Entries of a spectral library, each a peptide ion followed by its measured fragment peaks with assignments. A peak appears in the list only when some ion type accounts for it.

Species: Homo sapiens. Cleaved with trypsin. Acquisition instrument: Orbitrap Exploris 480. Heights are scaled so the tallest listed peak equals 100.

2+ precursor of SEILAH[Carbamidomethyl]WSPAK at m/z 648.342
• 147.1119 → 67 <y1>
• 189.0873 → 56 <a2>
• 217.0835 → 100 <b2>
• 315.2006 → 39 <y3>
• 330.1649 → 33 <b3>
• 427.2197 → 8 <y7 2+>
• 540.3008 → 50 <y9 2+>
• 604.8249 → 11 <y10 2+>
• 639.3275 → 8 <parent-H2O 2+>
• 708.3694 → 31 <b6>
• 782.3937 → 22 <y6>
• 835.4214 → 11 <y7-H2O>
• 853.4310 → 80 <y7>
• 866.4528 → 15 <a7>
• 894.4470 → 24 <b7>
• 948.5025 → 12 <y8-H2O>
• 953.4882 → 15 <a8>
• 963.4686 → 33 <b8-H2O>
• 966.5161 → 96 <y8>
• 981.4802 → 78 <b8>
• 1079.6027 → 54 <y9>
• 1121.5746 → 26 <a10>
• 1149.5707 → 43 <b10>
Confidence: strong